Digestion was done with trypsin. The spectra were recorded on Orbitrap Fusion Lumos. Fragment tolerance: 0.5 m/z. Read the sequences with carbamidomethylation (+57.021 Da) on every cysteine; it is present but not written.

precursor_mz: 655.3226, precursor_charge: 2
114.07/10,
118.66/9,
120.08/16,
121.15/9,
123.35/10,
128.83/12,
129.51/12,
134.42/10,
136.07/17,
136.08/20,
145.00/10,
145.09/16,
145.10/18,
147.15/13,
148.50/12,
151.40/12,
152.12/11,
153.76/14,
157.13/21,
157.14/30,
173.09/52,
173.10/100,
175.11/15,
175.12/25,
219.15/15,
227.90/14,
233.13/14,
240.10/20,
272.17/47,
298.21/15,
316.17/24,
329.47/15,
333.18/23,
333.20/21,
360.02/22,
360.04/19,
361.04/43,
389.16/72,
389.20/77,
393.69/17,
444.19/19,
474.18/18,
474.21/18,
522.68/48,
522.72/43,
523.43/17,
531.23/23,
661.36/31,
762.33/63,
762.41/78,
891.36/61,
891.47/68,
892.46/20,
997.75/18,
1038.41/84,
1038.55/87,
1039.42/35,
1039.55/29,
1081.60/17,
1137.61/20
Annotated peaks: 175.12: y1, 333.18: y3, 661.36: y7, 762.41: y8, 891.47: y9, 1038.55: y10, 1137.61: y11, 173.10: b2, 272.17: b3, 157.14: y1-H2O, 316.17: y3-NH3, 145.10: a2, 120.08: Imm-F, 892.46: y9+i, 1039.42: y10+i
Peptide matches:
* TAVFETGGVDASR: 99%
Chemical formula: C55H88N16O21
Precursor error: -0.3 ppm
Matched intensity: 36%
Backbone bonds with an ion: 7 of 12
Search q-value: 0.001
Neutral mass: 1308.631 Da